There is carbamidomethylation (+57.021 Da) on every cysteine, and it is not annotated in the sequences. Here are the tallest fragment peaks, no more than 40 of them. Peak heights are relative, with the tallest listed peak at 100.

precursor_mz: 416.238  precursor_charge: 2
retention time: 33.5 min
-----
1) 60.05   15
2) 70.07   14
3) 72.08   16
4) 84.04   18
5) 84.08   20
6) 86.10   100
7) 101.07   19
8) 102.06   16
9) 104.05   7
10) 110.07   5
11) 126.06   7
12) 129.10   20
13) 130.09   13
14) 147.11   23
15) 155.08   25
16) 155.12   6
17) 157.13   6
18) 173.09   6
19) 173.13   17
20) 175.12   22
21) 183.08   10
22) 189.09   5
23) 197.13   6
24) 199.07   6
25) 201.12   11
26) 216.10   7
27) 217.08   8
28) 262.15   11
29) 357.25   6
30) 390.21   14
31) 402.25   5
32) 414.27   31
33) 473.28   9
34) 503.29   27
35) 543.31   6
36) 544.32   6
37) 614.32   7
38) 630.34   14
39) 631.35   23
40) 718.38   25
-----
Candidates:
#1 LSQLQSR - very high, 99%
PTMs: none
Calculated monoisotopic mass: 830.4610 Da
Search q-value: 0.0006
Protein match: Spectrin beta chain (Sptbn2, Q68FG2)
Measured neutral mass: 830.461 Da
Annotation: [(60.05, "imm(S)"), (84.04, "imm(Q-NH3)"), (86.10, "imm(L/I)"), (101.07, "imm(Q)"), (173.13, "a2"), (175.12, "y1"), (201.12, "b2"), (216.10, "int SQ"), (262.15, "y2"), (390.21, "y3"), (503.29, "y4"), (614.32, "y5-NH3"), (631.35, "y5"), (718.38, "y6")]

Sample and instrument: The sample under study is from Mus musculus. The sample: material: whole brain lysate immunoprecipitate; treatment: anti-Gαo IP, GDP; dose: 100 µM nucleotide; extract: gel plug in-gel tryptic digest. The protease here was trypsin. Spectrometer: Q Exactive Plus.